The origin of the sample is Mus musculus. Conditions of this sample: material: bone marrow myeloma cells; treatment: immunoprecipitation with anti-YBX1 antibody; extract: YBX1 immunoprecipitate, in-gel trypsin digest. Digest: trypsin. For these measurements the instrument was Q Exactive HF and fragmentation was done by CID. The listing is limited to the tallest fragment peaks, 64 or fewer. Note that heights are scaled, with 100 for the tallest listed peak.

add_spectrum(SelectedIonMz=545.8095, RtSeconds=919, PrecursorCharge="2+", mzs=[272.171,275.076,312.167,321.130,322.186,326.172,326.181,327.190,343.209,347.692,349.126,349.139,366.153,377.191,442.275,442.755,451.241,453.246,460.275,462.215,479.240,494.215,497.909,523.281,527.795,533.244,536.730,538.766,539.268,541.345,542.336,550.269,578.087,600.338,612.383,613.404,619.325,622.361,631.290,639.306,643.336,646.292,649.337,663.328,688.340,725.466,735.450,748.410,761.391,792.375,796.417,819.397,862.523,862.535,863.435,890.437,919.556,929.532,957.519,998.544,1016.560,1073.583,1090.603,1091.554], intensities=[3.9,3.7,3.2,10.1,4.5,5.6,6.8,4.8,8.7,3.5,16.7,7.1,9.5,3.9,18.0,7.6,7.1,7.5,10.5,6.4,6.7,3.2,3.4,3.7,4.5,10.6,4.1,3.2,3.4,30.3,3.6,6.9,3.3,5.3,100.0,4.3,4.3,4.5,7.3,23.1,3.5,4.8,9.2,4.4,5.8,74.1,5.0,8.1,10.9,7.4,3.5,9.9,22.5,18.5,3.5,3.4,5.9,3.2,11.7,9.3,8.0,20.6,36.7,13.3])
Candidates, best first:
1. [+57.0215]-NGHLAVVAPR (prob. 0.75)
2. NGH[+57.0215]LAVVAPR (prob. 0.10)
3. none of these (prob. 0.15)
Source protein: Unconventional myosin-Ic (Myo1c, Q9WTI7) | Position in protein: 1050-1059 | Species: Mus musculus
Peak labels, taking the likeliest candidate: 272.171 [y2], 322.186 [int HLA], 326.181 [y3-NH3], 343.209 [y3], 349.126 [b3-NH3], 366.153 [b3], 442.275 [y4], 451.241 [a4], 460.275 [y9++], 462.215 [b4-NH3], 479.240 [b4], 533.244 [b5-NH3], 541.345 [y5], 550.269 [b5], 612.383 [y6], 649.337 [b6], 725.466 [y7], 748.410 [b7], 862.523 [y8], 919.556 [y9], 1090.603 [precursor]